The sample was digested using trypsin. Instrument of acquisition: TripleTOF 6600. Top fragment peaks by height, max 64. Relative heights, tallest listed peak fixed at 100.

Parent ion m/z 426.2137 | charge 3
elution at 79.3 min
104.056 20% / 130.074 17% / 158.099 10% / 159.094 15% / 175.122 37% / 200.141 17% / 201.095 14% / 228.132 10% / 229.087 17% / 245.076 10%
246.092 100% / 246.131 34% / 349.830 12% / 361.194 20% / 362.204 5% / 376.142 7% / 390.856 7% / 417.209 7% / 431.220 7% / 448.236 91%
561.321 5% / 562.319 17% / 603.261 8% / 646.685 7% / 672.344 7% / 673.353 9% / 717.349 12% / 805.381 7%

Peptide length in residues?
10 residues.

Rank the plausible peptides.
MNIIDELSWR (99%)

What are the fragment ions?
175.122 is y1; 361.194 is y2; 448.236 is y3; 561.321 is y4; 805.381 is y6; 246.092 is b2; 672.344 is y5-18; 104.056 is imm M; 159.094 is imm W